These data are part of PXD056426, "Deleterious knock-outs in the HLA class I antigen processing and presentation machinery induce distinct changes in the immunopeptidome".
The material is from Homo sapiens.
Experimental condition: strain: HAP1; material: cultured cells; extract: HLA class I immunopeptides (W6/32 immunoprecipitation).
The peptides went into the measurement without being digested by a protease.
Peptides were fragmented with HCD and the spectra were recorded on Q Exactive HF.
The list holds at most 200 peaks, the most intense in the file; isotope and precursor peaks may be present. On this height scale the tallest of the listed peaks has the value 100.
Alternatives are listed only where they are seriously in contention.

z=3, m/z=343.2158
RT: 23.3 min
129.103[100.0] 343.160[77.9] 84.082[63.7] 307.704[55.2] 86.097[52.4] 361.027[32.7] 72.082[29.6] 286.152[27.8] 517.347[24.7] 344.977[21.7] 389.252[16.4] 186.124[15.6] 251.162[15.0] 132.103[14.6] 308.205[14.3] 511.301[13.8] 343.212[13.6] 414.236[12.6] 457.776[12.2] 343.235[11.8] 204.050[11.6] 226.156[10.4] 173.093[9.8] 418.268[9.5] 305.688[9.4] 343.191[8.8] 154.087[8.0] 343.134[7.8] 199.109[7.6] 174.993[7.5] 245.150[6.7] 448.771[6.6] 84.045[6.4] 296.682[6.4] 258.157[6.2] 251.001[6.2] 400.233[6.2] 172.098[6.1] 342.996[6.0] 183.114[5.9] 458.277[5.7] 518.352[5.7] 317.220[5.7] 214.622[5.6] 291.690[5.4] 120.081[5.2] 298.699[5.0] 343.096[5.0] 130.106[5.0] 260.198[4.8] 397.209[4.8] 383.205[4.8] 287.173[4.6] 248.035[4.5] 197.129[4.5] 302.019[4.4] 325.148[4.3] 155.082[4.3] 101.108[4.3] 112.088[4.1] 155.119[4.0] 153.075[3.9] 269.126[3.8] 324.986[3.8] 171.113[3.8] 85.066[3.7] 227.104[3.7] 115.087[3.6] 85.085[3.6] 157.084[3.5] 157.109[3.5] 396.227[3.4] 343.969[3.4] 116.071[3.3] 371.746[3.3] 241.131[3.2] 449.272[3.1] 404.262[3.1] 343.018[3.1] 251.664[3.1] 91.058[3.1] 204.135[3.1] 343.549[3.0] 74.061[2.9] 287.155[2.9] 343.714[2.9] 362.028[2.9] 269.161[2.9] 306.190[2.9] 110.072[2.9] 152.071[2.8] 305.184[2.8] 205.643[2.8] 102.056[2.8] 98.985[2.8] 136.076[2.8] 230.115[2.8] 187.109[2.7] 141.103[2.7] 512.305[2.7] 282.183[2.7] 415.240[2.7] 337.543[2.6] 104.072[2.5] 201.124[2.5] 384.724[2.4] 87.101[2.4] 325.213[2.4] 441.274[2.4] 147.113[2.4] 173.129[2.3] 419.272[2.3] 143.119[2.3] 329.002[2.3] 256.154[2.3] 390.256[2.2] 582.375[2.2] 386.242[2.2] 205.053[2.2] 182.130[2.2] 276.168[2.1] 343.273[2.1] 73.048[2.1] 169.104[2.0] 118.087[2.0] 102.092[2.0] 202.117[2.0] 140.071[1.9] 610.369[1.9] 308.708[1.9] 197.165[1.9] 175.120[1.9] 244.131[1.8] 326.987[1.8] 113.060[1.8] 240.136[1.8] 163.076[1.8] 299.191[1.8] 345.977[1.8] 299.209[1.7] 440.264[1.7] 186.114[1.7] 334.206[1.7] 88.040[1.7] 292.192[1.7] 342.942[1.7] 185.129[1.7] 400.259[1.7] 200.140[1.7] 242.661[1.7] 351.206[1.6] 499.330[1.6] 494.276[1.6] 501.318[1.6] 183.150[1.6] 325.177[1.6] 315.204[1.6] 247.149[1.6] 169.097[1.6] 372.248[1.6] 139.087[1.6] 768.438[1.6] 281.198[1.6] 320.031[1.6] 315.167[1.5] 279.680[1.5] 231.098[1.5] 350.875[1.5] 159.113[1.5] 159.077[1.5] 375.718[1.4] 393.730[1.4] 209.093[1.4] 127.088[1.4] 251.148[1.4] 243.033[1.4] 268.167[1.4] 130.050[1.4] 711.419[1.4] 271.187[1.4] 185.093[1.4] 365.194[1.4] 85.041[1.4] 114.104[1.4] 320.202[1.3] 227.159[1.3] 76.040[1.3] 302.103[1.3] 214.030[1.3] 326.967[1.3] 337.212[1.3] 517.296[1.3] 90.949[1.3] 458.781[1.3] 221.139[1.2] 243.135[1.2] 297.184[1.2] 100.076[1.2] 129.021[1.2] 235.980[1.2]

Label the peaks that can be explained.
y1 +L at 132.103, y2 +K at 260.198, y3 +G at 317.220, y3(2+) at 159.113, y4 +T at 418.268, y7(2+) +PKV at 371.746, b2 +RE at 286.152, b3 +P at 383.205, b4 +K at 511.301, b4(2+) at 256.154, b5 +V at 610.369, b5(2+) at 305.688, b6 +T at 711.419, b7 +G at 768.438, b7(2+) at 384.724, b8(2+) +K at 448.771, y3-H2O at 299.209, y4-H2O at 400.259, y4-NH3(2+) at 201.124, y5-H2O at 499.330, b2-NH3 at 269.126, b3-H2O at 365.194, b4-NH3 at 494.276, b4-H2O(2+) at 247.149, b5-H2O(2+) at 296.682, b7-H2O(2+) at 375.718, a2 at 258.157, a5 at 582.375, precursor-H2O(3+) at 337.212, precursor-NH3(3+) at 337.543, int. TGK-H2O at 269.161, int. TGK at 287.173, int. KVTG at 386.242, imm V at 72.082, imm T at 74.061, imm E-H2O at 84.045, imm K-NH3 at 84.082, imm L/I at 86.097, imm K at 101.108, imm E at 102.056, imm R-NH3 at 112.088, imm K-NH3 isotope at 85.085, imm L/I isotope at 87.101, b2 isotope at 287.155, b5-H2O(2+) isotope at 297.184, b5(2+) isotope at 306.190, y7(2+) isotope at 372.248, y4 isotope at 419.272, b8(2+) isotope at 449.272, b4 isotope at 512.305

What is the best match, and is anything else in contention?
REPKVTGKL
Assignment confidence: confident
Alternatives: nothing close

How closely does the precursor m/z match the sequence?
The deviation from the calculated m/z of 343.2135 is +6.8 ppm.